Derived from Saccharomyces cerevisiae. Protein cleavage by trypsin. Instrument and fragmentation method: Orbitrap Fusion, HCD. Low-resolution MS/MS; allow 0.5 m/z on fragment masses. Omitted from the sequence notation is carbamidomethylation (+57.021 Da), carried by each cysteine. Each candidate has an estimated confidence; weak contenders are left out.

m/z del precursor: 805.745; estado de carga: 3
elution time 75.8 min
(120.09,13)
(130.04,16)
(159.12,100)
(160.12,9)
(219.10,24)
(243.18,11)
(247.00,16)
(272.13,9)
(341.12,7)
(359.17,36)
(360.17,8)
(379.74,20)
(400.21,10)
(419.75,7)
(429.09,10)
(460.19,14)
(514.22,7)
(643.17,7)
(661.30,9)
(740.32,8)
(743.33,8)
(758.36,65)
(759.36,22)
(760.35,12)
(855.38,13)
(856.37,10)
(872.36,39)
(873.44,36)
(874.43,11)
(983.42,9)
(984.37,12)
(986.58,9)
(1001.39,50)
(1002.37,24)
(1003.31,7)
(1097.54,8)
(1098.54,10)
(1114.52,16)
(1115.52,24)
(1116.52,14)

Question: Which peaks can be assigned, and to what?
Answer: 359.17 -> y_3, 460.19 -> y_4, 661.30 -> y_6, 758.36 -> y_7, 379.74 -> y_7++, 872.36 -> y_8, 1001.39 -> y_9, 1114.52 -> y_10, 247.00 -> b_2, 986.58 -> b_9, 1115.52 -> b_10, 130.04 -> y_1-NH3, 341.12 -> y_3-H2O, 643.17 -> y_6-H2O, 740.32 -> y_7-H2O, 983.42 -> y_9-H2O, 984.37 -> y_9-NH3, 743.33 -> b_7-NH3, 1098.54 -> b_10-NH3, 219.10 -> a_2, 855.38 -> b_8-H2O or y_8-NH3, 1097.54 -> b_10-H2O or y_10-NH3, 120.09 -> imm(F), 159.12 -> imm(W), 360.17 -> y_3 13C, 759.36 -> y_7 13C, 1002.37 -> y_9 13C, 1116.52 -> b_10 13C

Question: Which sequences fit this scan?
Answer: VFTQGLNILEWLENPSNTPDK (99%)